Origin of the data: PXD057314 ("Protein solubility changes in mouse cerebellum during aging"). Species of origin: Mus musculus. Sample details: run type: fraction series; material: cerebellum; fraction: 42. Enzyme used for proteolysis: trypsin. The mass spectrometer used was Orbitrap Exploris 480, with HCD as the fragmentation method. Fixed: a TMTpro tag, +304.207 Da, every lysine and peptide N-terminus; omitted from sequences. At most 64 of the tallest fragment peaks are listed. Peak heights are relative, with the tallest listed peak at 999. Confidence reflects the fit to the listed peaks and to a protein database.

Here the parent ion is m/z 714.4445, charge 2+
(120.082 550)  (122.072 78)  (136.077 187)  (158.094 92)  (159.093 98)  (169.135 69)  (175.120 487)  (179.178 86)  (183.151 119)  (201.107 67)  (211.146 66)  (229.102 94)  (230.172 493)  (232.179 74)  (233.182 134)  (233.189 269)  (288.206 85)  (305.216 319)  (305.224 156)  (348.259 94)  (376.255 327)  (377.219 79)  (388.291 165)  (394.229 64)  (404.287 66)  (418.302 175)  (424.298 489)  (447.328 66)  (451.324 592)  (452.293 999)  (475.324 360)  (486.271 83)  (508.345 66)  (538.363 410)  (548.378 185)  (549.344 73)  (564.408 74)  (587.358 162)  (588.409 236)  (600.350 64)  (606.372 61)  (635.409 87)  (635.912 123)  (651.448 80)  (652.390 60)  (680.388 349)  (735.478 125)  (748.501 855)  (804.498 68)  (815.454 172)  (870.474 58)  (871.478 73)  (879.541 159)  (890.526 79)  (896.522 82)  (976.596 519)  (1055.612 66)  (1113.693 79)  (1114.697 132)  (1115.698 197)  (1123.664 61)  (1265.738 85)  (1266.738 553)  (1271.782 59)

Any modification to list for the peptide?
No modification to report.

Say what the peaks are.
120.082 F immonium | 305.216 tag ion | 424.298 a1 | 451.324 y1 | 452.293 b1 | 538.363 y2 | 549.344 b2 | 651.448 y3 | 652.390 a3 | 680.388 b3 | 748.501 y4 | 879.541 y5 | 890.526 b5 | 976.596 y6

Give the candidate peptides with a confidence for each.
FPMPISK
How sure: 0.90

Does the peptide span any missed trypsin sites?
No site was missed.

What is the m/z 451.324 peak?
m/z 451.324 is y1: the last residue (K), charge 1+.

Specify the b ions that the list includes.
b1, b2, b3 and b5.

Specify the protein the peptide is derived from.
Amine oxidase (Aoc1l3, Q6WIZ7), residues 309 to 315.